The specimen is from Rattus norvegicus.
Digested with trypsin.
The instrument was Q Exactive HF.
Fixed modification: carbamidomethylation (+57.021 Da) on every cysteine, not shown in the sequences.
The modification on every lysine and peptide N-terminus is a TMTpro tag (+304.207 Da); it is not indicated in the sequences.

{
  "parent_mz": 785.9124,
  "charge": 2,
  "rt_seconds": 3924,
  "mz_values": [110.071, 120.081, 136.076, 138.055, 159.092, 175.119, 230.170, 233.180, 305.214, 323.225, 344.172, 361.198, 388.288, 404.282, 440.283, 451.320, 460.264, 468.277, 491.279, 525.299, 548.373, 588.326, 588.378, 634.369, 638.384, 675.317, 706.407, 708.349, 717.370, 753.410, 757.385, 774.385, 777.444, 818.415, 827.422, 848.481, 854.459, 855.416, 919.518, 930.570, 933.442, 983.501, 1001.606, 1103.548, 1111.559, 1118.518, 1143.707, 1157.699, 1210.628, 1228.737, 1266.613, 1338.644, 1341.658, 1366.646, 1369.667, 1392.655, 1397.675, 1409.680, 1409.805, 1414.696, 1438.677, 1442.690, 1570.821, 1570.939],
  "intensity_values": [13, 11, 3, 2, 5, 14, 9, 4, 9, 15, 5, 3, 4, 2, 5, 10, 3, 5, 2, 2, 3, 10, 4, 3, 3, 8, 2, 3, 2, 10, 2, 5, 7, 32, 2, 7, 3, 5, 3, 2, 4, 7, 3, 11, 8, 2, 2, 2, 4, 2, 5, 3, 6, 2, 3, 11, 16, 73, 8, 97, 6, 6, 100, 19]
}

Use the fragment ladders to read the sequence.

The neutral mass of the precursor (m/z 785.9124, 2+) is 1569.810 Da.

y ions, from the C-terminus, starting at water plus a proton (19.018):
y1 175.119: +156.101 = R
y2 361.198: +186.079 = W
y3 460.264: +99.066 = V
y4 588.326: +128.062 = Q
y5 717.370: +129.044 = E
y6 818.415: +101.045 = T
y7 933.442: +115.027 = D
y9 1103.548: +170.106 = tentatively A + V, or G + L/I, order unknown
Subtracting the last y ion from MH+: 467.27 = Y with the terminal +304.21

b series, N-terminal end first, starting from the mass of a proton (1.007):
b1 468.277: +467.270 = Y with the terminal +304.21
b2 525.299: +57.022 = G
b3 638.384: +113.085 = L/I
b4 753.410: +115.026 = D
b5 854.459: +101.049 = T
b6 983.501: +129.042 = E
b7 1111.559: +128.058 = Q
b8 1210.628: +99.069 = V
From the last b ion to the whole peptide (MH+, less water): 342.18 = tentatively R + W, order unknown

For the matched peptide, YGLDTEQVWR, the calculated mass is 1569.811 Da. The ladders do not distinguish L from I.

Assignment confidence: 99%
Peaks accounted for:
ion	m/z
immonium Y	136.076
immonium W	159.092
y(1)	175.119
tag ion	305.214
y(2)-17	344.172
y(2)	361.198
a(1)	440.283
y(3)	460.264
b(1)	468.277
b(2)	525.299
y(4)	588.326
b(3)	638.384
y(5)	717.370
b(4)	753.410
y(6)	818.415
b(5)	854.459
y(7)	933.442
b(6)	983.501
y(9)	1103.548
b(7)	1111.559
b(8)	1210.628
prec	1570.821